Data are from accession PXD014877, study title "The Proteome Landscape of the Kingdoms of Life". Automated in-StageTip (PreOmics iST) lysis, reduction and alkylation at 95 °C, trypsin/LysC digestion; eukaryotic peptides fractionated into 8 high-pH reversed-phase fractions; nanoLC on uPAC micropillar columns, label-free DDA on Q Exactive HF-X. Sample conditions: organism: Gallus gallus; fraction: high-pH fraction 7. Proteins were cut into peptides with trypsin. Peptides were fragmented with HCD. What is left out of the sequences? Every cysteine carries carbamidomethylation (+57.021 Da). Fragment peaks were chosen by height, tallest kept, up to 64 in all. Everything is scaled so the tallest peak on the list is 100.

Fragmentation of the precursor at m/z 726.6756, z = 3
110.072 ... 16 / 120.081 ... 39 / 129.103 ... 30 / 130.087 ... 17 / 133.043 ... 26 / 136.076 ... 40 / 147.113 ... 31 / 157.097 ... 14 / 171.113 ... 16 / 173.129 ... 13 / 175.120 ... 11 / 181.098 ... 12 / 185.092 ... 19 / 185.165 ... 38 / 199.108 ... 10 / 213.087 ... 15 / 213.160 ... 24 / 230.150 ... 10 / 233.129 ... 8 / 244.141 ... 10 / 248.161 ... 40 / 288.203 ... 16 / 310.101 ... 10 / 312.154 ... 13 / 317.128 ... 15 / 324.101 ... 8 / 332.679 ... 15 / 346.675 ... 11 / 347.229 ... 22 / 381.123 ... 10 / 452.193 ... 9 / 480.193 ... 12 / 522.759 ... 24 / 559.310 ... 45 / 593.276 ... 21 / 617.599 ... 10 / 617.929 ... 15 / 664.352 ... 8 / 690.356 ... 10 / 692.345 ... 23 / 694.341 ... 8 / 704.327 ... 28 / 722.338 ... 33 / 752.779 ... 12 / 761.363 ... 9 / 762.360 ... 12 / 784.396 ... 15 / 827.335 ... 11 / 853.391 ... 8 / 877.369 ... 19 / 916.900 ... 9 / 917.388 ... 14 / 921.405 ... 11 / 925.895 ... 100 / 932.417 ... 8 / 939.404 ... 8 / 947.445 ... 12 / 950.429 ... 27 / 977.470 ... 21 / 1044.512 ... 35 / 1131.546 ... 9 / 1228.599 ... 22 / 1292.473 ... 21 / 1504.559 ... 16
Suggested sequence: KEDTFTPMPSPYYMELTK
Estimated confidence: highly likely, 90%
Chemical formula: C99H148N20O31S2
Calculated mass: 2177.0061 Da
Bonds covered: 8 of 17
Protein: GINS complex subunit 2 (GINS2, A0A8V0XW99)
Location: 124-141
Observed mass: 2177.005 Da
Explained peaks:
- immonium F, 120.08
- y(1)-H2O+, 129.10
- y(1)-NH3+, 130.09
- immonium Y, 136.08
- y(1)+, 147.11
- a(2)+, 230.15
- y(2)+, 248.16
- y(8)++, 522.76
- a(6)+, 694.34
- b(6)-H2O+, 704.33
- b(6)+, 722.34
- y(6)+, 784.40
- b(8)-H2O+, 932.42
- y(7)+, 947.45
- b(8)+, 950.43
- y(8)+, 1044.51
- y(9)+, 1131.55
- y(10)+, 1228.60